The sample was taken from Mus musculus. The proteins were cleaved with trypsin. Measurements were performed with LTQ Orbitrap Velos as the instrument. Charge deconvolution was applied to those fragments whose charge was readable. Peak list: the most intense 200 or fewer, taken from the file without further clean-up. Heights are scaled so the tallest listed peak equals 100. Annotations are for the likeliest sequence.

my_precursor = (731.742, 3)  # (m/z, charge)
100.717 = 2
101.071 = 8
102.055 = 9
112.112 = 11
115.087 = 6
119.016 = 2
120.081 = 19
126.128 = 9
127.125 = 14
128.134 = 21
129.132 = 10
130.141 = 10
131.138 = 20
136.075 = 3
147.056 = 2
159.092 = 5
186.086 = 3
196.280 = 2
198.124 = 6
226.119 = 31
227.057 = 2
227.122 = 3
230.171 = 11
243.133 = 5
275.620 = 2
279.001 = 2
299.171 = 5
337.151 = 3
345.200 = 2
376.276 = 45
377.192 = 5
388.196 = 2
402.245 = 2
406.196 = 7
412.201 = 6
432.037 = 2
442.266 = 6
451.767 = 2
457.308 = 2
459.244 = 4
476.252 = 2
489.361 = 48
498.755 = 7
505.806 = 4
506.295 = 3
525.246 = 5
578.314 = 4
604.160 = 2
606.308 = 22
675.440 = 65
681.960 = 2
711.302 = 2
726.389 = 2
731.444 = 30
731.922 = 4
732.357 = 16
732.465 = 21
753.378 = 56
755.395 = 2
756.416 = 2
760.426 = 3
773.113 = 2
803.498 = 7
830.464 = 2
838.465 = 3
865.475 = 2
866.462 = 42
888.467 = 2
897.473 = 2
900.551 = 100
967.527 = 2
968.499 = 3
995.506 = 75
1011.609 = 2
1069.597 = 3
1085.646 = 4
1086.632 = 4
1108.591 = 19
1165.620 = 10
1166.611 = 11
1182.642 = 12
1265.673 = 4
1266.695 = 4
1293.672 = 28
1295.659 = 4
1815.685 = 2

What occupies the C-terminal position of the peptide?
Lysine, symbol K.

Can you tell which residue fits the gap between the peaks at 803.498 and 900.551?
The observed gap, 97.053, agrees with the residue mass of proline (P), 97.053.

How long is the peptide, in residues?
The peptide has 14 residues.

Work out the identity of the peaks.
101.071	imm Q
102.055	imm E
120.081	imm F
126.128	reporter ion
127.125	reporter ion
128.134	reporter ion
129.132	reporter ion
130.141	reporter ion
131.138	reporter ion
159.092	imm W
186.086	internal-GQ
198.124	internal-QP-CO
226.119	internal-QP
227.122	internal-QP iso1
230.171	cleaved tag
243.133	internal-IE
299.171	internal-LGQ
345.200	b1
376.276	y1
412.201	internal-PQW
442.266	y5-NH3^2
459.244	b2
489.361	y2
506.295	y6-NH3^2
578.314	a3
606.308	b3
675.440	y3
753.378	b4
803.498	y4
838.465	a5
866.462	b5
900.551	y5
995.506	b6
1108.591	b7
1165.620	b8
1265.673	a9
1293.672	b9

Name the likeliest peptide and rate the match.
{"(tmt)-DNFFIELGQPQWLK(tmt)": 0.99}

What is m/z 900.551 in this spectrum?
Ion: y5. m/z: 900.551. Corresponds to the last 5 residues (PQWLK), charge 1+.

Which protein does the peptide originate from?
Sodium/calcium exchanger 2 (Slc8a2, Q8K596), residues 605 to 618; number of other genes with the same peptide: 1.

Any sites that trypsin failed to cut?
No.